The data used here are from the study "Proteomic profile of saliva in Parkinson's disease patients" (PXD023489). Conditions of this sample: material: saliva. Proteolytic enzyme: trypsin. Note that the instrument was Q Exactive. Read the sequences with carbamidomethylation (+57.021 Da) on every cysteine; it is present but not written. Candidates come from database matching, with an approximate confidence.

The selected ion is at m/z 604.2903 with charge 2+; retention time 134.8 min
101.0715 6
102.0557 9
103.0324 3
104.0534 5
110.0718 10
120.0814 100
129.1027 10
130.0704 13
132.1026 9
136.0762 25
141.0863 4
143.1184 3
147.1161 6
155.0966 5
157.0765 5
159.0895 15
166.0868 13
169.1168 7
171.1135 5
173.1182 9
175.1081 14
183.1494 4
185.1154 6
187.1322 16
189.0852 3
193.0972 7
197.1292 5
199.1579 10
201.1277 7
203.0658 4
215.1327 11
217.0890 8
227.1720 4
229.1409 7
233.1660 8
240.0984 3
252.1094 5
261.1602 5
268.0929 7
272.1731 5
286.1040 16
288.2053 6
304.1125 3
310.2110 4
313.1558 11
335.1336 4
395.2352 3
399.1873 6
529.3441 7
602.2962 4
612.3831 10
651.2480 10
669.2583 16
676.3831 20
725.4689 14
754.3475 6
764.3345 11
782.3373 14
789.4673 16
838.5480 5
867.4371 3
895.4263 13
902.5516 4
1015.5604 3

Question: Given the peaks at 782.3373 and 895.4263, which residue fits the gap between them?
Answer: The residue matching the gap of 113.0890 is leucine or isoleucine (L/I), residue mass 113.0841.

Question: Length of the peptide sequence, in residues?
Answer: It has 10 residues.

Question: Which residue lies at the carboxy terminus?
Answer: Residue: phenylalanine (F).

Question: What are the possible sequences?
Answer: HNESNSILFF
Confidence: 99%

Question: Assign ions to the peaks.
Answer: immonium E = 102.06, immonium H = 110.07, immonium F = 120.08, y1 = 166.09, b2 = 252.11, y2 = 313.16, b6^2 = 335.13, b6-H2O = 651.25, b6 = 669.26, a7 = 754.35, b7-H2O = 764.33, b7 = 782.34, a8 = 867.44, b8 = 895.43

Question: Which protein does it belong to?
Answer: Serpin B13 (SERPINB13, Q9UIV8), residues 376 to 385.

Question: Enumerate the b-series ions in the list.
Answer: b2, b6, b7 and b8.

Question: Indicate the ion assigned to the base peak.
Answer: m/z 120.0814 is due to immonium F, that is, the immonium ion of phenylalanine.

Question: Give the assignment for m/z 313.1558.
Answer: m/z 313.1558 represents y2, namely the last 2 residues (FF), charge 1+.